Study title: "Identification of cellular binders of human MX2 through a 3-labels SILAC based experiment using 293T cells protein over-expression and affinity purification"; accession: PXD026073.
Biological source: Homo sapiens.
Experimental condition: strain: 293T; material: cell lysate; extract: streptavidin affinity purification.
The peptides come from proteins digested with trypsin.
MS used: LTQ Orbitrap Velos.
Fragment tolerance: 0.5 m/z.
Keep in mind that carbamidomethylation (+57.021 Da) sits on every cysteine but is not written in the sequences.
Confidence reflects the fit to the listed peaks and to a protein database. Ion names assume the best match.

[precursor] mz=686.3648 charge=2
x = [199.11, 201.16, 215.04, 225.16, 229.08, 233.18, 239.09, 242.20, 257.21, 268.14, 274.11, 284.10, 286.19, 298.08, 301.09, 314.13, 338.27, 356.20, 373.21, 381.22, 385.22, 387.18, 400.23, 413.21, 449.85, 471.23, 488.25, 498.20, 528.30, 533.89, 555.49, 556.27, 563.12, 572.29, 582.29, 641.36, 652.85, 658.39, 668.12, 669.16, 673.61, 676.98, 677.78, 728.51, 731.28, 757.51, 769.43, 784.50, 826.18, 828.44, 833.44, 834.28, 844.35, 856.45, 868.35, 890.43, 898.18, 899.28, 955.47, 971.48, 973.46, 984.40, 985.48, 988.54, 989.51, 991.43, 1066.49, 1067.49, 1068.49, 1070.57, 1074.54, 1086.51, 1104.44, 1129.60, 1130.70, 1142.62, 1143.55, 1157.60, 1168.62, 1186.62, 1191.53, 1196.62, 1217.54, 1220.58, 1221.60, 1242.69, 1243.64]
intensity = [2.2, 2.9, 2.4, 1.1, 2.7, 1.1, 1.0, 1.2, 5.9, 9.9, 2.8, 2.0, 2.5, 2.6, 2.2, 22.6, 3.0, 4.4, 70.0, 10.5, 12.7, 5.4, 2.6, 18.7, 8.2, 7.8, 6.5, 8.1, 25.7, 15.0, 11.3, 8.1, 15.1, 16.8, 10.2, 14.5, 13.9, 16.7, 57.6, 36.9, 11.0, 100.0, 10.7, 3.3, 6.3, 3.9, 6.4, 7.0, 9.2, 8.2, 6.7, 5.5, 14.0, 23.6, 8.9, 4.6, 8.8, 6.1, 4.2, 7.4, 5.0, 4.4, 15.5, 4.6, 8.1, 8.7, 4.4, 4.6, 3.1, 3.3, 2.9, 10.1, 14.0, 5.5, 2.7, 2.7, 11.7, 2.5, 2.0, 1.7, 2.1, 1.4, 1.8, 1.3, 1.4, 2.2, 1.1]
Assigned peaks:
268.14 y2 +SR(+6)
381.22 y3 +I
528.30 y4 +F
641.36 y5 +I
769.43 y6 +Q
385.22 y6^2+
856.45 y7 +S
985.48 y8 +E
1143.55 y10 +GT
572.29 y10^2+
229.08 b2 +DL
286.19 b3 +G
387.18 b4 +T
731.28 b7 +ESQ
844.35 b8 +I
991.43 b9 +F
1104.44 b10 +I
1191.53 b11 +S
498.20 b5-18
973.46 b9-18
201.16 a2
488.25 a5
1086.51 y9 or b10-18
676.98 parent-18^2+
Interpretation: DLGTESQIFISR(+6) [secure]
Elemental formula: C53[13C]6H96N16O21
Theoretical neutral mass: 1370.7137 Da
Explained intensity: 40%
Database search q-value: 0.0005
Observed mass: 1370.715 Da